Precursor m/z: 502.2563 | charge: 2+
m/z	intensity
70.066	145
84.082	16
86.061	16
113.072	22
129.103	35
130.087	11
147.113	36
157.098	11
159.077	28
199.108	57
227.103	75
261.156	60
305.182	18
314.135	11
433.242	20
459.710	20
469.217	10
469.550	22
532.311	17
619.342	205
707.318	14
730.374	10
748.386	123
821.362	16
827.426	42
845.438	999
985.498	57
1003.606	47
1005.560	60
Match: GTPESVQSAK [99%]
Calculated mass: 1002.4982 Da | Mass error: -0.1 ppm | Explained intensity: 84% | From protein: Far upstream element-binding protein 1 (FUBP1, Q96AE4) | Position in protein: 152-161 | Stretches of unproven order: G1-T2, S8-A9
Peak assignments: 70.066 is immonium P | 84.082 is immonium K-NH3 | 129.103 is y1-H2O | 130.087 is y1-NH3 | 147.113 is y1 | 159.077 is b2 | 199.108 is internal TP | 227.103 is internal PE | 305.182 is y3 | 314.135 is internal PES | 433.242 is y4 | 532.311 is y5 | 619.342 is y6 | 730.374 is y7-H2O | 748.386 is y7 | 827.426 is y8-H2O | 845.438 is y8

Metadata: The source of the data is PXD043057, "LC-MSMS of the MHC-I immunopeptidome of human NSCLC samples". Source species: Homo sapiens. Sample details: material: lung tumor tissue; clinical group: non-small cell lung carcinoma; extract: MHC class I immunoprecipitation (W6/32), eluted peptides. These peptides were analyzed without prior protease digestion. Analysis was carried out on orbitrap.